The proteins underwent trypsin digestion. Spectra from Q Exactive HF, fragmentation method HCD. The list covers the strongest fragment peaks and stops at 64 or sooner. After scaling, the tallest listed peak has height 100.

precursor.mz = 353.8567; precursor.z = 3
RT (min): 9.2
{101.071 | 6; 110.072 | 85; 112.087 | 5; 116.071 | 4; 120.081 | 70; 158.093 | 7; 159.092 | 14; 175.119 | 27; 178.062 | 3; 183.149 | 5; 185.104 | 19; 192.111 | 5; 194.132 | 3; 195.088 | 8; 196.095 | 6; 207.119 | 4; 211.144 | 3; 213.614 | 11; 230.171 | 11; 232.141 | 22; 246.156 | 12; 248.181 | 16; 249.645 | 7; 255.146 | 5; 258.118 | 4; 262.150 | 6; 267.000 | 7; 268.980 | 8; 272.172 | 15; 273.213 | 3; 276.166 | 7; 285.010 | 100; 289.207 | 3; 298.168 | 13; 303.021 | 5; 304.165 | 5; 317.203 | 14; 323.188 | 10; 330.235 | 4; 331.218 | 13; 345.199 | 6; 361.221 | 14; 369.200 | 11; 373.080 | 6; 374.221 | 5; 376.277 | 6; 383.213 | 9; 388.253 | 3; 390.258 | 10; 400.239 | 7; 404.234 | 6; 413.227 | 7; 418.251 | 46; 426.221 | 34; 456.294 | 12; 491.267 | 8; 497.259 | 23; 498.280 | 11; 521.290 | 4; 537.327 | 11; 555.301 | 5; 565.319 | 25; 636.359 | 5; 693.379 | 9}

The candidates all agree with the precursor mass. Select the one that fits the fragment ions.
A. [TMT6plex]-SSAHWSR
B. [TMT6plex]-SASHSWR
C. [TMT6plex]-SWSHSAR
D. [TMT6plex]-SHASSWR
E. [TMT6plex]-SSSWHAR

E fits best.

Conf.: high, 95%
Matched peaks:
110.072 imm H
112.087 imm R-NH3
158.093 y1-NH3
159.092 imm W
175.119 y1
192.111 y3++
230.171 whole tag
246.156 y2
289.207 a1
317.203 b1
383.213 y3
404.234 b2
491.267 b3
Probable second peptide in the scan: [TMT6plex]-STFAGHGR [z=3] - y2 232.141, y3 369.200, b2 418.251, y4 426.221, y5 497.259, b3 565.319, b4 636.359, b5 693.379